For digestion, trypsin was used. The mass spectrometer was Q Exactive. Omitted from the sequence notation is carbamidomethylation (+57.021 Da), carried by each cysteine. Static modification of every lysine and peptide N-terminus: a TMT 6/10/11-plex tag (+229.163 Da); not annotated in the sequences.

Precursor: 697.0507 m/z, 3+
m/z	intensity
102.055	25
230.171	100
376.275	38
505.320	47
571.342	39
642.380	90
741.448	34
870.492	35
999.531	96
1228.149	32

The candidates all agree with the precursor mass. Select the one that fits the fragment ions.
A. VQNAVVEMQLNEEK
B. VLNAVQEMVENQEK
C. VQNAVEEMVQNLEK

The answer is VQNAVEEMVQNLEK, option C. Matched b and y ions by option: 5 for A, 2 for B and 7 for C.

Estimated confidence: 90%
Fragment ions: whole tag at 230.171; b7 at 999.531; b4 at 642.380; y2 at 505.320; b3 at 571.342; y1 at 376.275; b6 at 870.492; b5 at 741.448; imm. E at 102.055